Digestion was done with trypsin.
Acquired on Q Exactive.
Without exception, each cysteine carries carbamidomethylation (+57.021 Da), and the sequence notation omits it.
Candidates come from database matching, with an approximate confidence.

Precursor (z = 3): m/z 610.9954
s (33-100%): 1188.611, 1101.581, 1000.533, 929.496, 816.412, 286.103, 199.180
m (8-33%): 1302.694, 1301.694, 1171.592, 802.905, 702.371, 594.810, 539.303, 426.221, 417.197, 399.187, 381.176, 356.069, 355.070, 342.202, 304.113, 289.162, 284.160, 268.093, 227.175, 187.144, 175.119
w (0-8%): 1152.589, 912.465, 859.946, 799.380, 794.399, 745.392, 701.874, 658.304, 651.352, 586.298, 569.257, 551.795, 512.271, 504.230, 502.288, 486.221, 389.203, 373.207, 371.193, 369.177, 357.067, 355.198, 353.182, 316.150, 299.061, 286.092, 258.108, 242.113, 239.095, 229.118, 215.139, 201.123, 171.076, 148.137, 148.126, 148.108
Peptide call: IIDSTISTAINYLHNR
Confidence: high
Modifications: none; Monoisotopic mass: 1829.9636 Da; Intensity explained: 80%; Bonds covered: 14 of 15; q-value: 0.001
Labelled peaks:
175.119  y1
187.144  int TI-CO
199.180  a2
201.123  int IS
215.139  int TI
227.175  b2
229.118  int ID
286.103  int DST-H2O
289.162  y2
304.113  int DST
316.150  int IDS
342.202  b3
373.207  int ISTA
389.203  int STIS
417.197  int IDST
426.221  y3
512.271  b5-H2O
539.303  y4
586.298  y10-NH3²⁺
594.810  y10²⁺
651.352  y11²⁺
701.874  y12²⁺
702.371  y5
745.392  y13²⁺
794.399  y14-NH3²⁺
799.380  y6-NH3
802.905  y14²⁺
816.412  y6
912.465  y7-NH3
929.496  y7
1000.533  y8
1101.581  y9
1171.592  y10-NH3
1188.611  y10
1301.694  y11
1302.694  y11 iso1